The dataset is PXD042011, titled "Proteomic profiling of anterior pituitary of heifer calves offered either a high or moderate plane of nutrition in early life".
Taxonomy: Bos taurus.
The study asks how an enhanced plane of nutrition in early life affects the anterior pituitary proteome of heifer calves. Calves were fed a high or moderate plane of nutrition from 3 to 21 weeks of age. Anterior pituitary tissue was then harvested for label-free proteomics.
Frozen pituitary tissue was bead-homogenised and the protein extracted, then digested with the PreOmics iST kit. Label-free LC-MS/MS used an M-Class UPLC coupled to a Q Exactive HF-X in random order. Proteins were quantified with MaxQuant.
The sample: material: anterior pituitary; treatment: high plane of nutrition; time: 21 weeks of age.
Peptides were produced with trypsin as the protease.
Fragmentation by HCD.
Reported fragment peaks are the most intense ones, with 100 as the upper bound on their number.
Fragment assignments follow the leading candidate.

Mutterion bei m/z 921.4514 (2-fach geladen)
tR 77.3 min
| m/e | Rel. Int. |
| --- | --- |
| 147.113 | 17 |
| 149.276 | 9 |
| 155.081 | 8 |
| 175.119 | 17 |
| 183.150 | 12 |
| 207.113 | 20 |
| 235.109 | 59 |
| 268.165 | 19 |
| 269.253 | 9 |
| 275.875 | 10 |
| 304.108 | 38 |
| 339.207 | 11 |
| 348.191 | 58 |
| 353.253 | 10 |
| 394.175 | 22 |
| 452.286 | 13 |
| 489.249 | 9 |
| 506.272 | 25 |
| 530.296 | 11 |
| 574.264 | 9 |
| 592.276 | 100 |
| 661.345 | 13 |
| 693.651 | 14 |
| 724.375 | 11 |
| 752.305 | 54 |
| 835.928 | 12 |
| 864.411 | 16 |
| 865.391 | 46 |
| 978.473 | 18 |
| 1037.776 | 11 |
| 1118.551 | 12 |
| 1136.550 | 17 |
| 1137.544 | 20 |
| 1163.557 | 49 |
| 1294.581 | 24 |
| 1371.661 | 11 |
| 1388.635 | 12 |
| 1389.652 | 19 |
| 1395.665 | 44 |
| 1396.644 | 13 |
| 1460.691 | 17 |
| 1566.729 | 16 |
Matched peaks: 147.113 is y1 +K; 394.175 is y3 +C[Carbamidomethyl]S; 592.276 is y5 +PT; 752.305 is y6 +C[Carbamidomethyl]; 865.391 is y7 +L; 978.473 is y8 +L; 1163.557 is y10 +GQ; 1294.581 is y11 +M; 235.109 is b2 +AY; 348.191 is b3 +I; 574.264 is y5-H2O; 530.296 is b5-H2O; 661.345 is b6-H2O; 207.113 is a2
Proposed peptide: AYIVTMGQLLC[Carbamidomethyl]PTC[Carbamidomethyl]SK
Estimated probability: 0.99
PTMs: carbamidomethylation on C11 and carbamidomethylation on C14
Chemical formula: C79H132N20O24S3
Monoisotopic mass: 1840.8885 Da
Mass error: -0.2 ppm
Explained intensity: 54%
Cleavages seen: 10 of 15
Species: Bos taurus